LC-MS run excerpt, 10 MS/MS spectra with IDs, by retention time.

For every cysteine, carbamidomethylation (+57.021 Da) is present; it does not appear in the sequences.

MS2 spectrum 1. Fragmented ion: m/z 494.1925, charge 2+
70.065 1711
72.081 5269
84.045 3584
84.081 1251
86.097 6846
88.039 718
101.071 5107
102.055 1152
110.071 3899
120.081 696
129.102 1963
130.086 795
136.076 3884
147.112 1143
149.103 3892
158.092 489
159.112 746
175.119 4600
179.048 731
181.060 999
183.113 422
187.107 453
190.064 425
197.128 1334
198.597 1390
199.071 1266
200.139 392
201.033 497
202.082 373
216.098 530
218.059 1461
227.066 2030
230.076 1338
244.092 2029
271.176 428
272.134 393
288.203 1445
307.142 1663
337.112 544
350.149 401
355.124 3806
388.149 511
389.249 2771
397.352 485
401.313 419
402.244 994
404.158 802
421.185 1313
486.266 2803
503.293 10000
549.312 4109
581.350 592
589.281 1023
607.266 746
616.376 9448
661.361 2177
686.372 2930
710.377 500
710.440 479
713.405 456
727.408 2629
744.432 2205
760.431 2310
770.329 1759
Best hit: GCYWNCK
Reliability: 90%
Alternatives: n/a
Explained peaks: 84.081 [K-NH3 immonium] | 129.102 [y1-H2O] | 130.086 [y1-NH3] | 136.076 [Y immonium] | 147.112 [y1] | 190.064 [a2] | 218.059 [b2] | 307.142 [y2] | 404.158 [y3-NH3] | 421.185 [y3] | 607.266 [y4] | 770.329 [y5]
Probably mixed in: EDQLNTLR [z=2] - 175.119 [y1] | 288.203 [y2] | 389.249 [y3] | 503.293 [y4] | 616.376 [y5] | 744.432 [y6]

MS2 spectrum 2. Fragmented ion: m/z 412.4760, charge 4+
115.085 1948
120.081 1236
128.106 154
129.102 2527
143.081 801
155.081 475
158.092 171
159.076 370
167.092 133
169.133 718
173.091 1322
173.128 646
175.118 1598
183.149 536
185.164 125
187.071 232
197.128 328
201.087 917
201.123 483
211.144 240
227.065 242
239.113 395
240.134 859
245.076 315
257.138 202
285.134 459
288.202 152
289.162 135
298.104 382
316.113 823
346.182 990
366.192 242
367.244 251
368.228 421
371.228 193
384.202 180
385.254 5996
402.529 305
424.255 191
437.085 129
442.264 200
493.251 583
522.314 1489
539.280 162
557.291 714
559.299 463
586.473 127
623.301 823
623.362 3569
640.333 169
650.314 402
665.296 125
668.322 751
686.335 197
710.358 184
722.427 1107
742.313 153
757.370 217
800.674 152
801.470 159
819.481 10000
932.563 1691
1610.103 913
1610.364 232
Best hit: AAEDAEKLPVTHPIR
Reliability: 99%
Alternatives: n/a
Explained peaks: 115.085 [a2] | 143.081 [b2] | 158.092 [y1-NH3] | 159.076 [int DA-CO] | 169.133 [int PV-CO] | 173.091 [int AE-CO] | 173.128 [int VT-CO] | 175.118 [y1] | 183.149 [int LP-CO] | 187.071 [int DA] | 197.128 [int PV] | 201.087 [int AE] | 201.123 [int VT] | 211.144 [int LP] | 227.065 [int ED-H2O] | 239.113 [int TH] | 245.076 [int ED] | 288.202 [y2] | 298.104 [int AED-H2O] | 316.113 [int AED] | 367.244 [y3-H2O] | 368.228 [y3-NH3] | 371.228 [int EKL] | 385.254 [y3] | 442.264 [int AEKL] | 522.314 [y4] | 623.301 [b12-NH3^2+] | 623.362 [y5] | 722.427 [y6] | 801.470 [y7-H2O] | 819.481 [y7] | 932.563 [y8]
Probably mixed in: HFVEGGDFGNR [z=3] - 285.134 [b2] | 289.162 [y2] | 346.182 [y3] | 384.202 [b3] | 493.251 [y4] | 665.296 [y6] | 742.313 [b7]

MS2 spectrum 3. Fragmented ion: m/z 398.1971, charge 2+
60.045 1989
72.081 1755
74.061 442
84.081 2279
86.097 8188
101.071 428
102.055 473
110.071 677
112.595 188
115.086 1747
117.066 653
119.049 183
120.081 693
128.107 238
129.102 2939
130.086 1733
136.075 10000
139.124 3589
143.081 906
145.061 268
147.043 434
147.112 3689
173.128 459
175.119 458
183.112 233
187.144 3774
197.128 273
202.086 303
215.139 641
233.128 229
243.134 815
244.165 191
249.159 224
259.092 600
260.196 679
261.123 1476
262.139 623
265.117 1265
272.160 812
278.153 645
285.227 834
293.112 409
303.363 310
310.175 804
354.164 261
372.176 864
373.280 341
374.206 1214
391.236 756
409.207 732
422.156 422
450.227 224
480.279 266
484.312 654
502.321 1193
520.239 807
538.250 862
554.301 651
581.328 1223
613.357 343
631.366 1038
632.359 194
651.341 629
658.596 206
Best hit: SGLEFDK
Reliability: 98%
Alternatives: n/a
Explained peaks: 60.045 [a1] | 84.081 [K-NH3 immonium] | 86.097 [L/I immonium] | 102.055 [E immonium] | 117.066 [a2] | 120.081 [F immonium] | 129.102 [y1-H2O] | 130.086 [y1-NH3] | 145.061 [b2] | 147.112 [y1] | 262.139 [y2] | 409.207 [y3] | 520.239 [y4-H2O] | 538.250 [y4]

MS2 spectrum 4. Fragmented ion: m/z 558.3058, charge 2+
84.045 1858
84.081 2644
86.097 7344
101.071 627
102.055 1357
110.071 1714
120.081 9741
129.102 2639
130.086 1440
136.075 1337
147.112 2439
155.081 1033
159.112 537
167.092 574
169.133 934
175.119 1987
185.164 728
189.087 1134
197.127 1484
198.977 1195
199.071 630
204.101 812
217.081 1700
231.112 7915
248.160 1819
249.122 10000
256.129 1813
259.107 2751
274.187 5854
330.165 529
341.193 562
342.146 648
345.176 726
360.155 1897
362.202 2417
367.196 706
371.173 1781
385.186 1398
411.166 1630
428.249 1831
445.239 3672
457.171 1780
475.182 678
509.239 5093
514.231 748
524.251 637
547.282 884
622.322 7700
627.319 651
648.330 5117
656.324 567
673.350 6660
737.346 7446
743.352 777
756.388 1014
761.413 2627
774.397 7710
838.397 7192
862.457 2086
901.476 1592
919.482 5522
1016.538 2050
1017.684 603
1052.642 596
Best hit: VPGTLTSADVR
Reliability: 99%
Alternatives: n/a
Explained peaks: 86.097 [L/I immonium] | 169.133 [a2] | 175.119 [y1] | 197.127 [b2] | 256.129 [int PGT] | 274.187 [y2] | 547.282 [y5] | 648.330 [y6] | 761.413 [y7] | 862.457 [y8] | 901.476 [y9-H2O] | 919.482 [y9] | 1016.538 [y10]
Probably mixed in: EFTDLM[Oxidation]NTK [z=2] - 147.112 [y1] | 248.160 [y2] | 362.202 [y3] | 509.239 [y4] | 622.322 [y5] | 737.346 [y6] | 838.397 [y7]

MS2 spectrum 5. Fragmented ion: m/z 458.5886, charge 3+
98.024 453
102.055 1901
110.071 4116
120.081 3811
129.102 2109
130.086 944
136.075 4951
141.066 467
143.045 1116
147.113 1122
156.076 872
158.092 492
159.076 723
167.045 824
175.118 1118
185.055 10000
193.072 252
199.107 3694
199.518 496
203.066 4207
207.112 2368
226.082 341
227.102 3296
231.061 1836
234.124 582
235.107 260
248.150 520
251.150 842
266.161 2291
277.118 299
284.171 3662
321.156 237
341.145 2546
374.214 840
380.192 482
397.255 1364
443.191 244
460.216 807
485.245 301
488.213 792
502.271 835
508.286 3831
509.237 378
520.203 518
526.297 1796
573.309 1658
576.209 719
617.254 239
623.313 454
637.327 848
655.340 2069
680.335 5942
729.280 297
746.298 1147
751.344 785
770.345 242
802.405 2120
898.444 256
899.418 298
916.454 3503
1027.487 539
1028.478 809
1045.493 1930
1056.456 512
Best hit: LKPEFSVAQAQR
Reliability: 90%
Alternatives: n/a
Explained peaks: 102.055 [E immonium] | 120.081 [F immonium] | 158.092 [y1-NH3] | 175.118 [y1] | 374.214 [y3] | 485.245 [y4-NH3] | 502.271 [y4] | 573.309 [y5] | 655.340 [y6-NH3]
Probably mixed in: DDPENFEEIHK [z=3] - 147.113 [y1] | 231.061 [b2] | 284.171 [y2] | 397.255 [y3] | 526.297 [y4] | 802.405 [y6] | 916.454 [y7] | 1045.493 [y8]

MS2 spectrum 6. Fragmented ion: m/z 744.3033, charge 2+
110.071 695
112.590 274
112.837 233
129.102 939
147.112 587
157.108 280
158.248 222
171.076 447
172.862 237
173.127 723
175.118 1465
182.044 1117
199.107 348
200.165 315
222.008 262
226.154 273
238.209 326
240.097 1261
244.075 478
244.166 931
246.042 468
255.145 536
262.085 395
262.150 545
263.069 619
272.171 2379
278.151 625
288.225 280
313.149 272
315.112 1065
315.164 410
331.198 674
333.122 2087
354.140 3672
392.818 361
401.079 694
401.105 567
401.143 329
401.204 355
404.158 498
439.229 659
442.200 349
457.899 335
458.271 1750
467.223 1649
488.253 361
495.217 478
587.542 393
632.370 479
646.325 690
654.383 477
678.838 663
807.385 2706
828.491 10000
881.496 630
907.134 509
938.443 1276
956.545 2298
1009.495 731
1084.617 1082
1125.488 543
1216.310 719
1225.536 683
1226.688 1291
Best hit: DM[Oxidation]TGEMPESYSPK
Reliability: 90%
Alternatives: n/a
Explained peaks: 129.102 [y1-H2O] | 147.112 [y1] | 226.154 [y2-H2O] | 244.166 [y2] | 263.069 [b2] | 331.198 [y3] | 807.385 [y7] | 1225.536 [y11]

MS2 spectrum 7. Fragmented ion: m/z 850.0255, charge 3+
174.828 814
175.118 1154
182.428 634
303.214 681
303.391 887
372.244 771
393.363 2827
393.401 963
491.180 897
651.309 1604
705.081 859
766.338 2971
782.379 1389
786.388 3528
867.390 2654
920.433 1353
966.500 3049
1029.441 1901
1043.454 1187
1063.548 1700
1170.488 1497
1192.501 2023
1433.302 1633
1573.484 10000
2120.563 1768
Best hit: SGAGLHTASSCYWDSTTDGSCTVK
Reliability: 90%
Alternatives: n/a
Explained peaks: 651.309 [y6] | 766.338 [y7] | 782.379 [b9] | 867.390 [y8] | 1029.441 [b11] | 1170.488 [y11] | 1192.501 [b12]

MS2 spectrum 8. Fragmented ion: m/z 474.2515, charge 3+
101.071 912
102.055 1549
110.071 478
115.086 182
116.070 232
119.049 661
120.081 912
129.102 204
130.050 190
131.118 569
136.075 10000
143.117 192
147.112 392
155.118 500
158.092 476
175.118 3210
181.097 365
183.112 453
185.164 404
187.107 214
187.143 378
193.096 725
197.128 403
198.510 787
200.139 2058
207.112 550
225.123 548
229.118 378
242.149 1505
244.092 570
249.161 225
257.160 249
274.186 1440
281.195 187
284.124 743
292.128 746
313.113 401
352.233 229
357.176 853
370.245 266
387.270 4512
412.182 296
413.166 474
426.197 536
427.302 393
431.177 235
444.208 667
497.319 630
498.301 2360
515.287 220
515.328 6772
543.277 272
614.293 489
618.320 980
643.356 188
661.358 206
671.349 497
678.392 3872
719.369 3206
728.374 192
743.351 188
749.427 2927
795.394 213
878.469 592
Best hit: LQDSVEAYQLVR
Reliability: 99%
Alternatives: n/a
Explained peaks: 101.071 [Q immonium] | 102.055 [E immonium] | 136.075 [Y immonium] | 158.092 [y1-NH3] | 175.118 [y1] | 187.107 [int SV] | 225.123 [b2-NH3] | 229.118 [int VE] | 242.149 [b2] | 244.092 [int QD] | 257.160 [y2-NH3] | 274.186 [y2] | 292.128 [int YQ] | 357.176 [b3] | 370.245 [y3-NH3] | 387.270 [y3] | 426.197 [b4-H2O] | 431.177 [int DSVE] | 444.208 [b4] | 497.319 [y4-H2O] | 498.301 [y4-NH3] | 515.328 [y4] | 543.277 [b5] | 661.358 [y5-NH3] | 678.392 [y5] | 743.351 [b7] | 749.427 [y6] | 878.469 [y7]

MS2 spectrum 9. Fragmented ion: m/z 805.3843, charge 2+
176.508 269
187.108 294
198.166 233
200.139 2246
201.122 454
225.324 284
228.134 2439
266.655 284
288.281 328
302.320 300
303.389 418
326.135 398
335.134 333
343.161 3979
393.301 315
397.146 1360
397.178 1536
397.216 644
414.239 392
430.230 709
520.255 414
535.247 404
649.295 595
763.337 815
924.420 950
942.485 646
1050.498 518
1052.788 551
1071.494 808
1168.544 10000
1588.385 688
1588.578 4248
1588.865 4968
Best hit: NIDVPFFQNEVCK
Reliability: 99%
Alternatives: n/a
Explained peaks: 200.139 [a2] | 228.134 [b2] | 326.135 [b3-NH3] | 343.161 [b3] | 520.255 [int PFFQ] | 535.247 [y4] | 649.295 [y5] | 763.337 [int PFFQNE] | 924.420 [y7] | 1071.494 [y8] | 1168.544 [y9]

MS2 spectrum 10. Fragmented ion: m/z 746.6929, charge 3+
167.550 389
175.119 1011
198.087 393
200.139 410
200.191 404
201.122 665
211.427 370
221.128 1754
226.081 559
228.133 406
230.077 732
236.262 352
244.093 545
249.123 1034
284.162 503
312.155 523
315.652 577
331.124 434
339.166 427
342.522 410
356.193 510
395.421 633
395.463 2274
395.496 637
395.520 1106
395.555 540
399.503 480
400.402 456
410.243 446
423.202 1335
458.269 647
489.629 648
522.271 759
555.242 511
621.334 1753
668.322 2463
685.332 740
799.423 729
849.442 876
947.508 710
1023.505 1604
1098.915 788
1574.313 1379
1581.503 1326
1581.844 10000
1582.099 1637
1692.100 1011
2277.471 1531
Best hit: [Gln->pyro-Glu]-QSIENLQNLSSQDLYVTM[Oxidation]R
Reliability: 90%
Alternatives: n/a
Explained peaks: 175.119 [y1] | 284.162 [a3] | 312.155 [b3] | 423.202 [y3] | 458.269 [y4-CH4SO] | 522.271 [y4] | 555.242 [b5] | 621.334 [y5-CH4SO] | 668.322 [b6] | 685.332 [y5] | 849.442 [y7-CH4SO] | 1023.505 [b9]

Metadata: Origin (species): Schistosoma mansoni. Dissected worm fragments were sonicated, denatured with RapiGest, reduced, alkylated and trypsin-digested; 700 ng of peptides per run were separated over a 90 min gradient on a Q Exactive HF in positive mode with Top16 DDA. The sample: material: esophageal fragment of adult worm; time: adult, 45 days after mouse infection. Peptides were produced with trypsin as the protease. The instrument used was Q Exactive HF.